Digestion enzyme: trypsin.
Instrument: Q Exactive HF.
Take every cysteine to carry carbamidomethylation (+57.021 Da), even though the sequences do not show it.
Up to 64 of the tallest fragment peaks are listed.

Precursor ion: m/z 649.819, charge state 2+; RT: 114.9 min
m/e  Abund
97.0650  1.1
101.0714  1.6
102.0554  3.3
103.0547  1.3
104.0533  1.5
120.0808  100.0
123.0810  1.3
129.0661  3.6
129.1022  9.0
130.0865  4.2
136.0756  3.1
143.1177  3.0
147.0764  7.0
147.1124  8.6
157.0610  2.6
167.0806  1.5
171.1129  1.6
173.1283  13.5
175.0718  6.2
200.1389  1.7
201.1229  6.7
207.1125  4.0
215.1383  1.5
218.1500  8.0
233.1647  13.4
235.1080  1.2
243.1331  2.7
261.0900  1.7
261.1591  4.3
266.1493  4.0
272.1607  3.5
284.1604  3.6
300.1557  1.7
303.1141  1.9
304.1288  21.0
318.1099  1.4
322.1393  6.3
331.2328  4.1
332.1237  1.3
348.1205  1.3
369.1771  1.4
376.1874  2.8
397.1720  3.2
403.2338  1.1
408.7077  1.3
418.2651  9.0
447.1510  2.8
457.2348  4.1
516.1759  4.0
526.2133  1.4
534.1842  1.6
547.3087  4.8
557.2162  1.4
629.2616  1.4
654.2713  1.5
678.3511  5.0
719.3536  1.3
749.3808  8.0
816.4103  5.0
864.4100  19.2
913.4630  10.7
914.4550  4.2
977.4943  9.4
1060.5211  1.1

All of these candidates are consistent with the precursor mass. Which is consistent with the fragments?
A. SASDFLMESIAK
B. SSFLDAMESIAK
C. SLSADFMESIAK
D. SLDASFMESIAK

B, i.e. SSFLDAMESIAK. Ion matches (b and y): 6 for A, 11 for B, 7 for C and 7 for D.

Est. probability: 0.99
Identified fragments: 120.08 immonium F; 304.13 b3-H2O; 864.41 y8; 233.16 int. FL-CO; 977.49 y9; 129.10 y1-H2O; 418.27 y4; 147.11 y1; 218.15 y2; 749.38 y7; 147.08 a2; 201.12 y2-NH3; 322.14 b3; 175.07 b2; 678.35 y6; 547.31 y5; 261.16 int. FL; 130.09 y1-NH3; 331.23 y3; 207.11 int. SF-CO; 272.16 int. SIA; 102.06 immonium E; 376.19 int. FLD; 447.15 int. DAME; 157.06 b2-H2O; 261.09 int. ME; 300.16 int. LDA; 200.14 y2-H2O; 104.05 immonium M; 318.11 int. DAM; 348.12 int. MES; 332.12 int. AME; 235.11 int. SF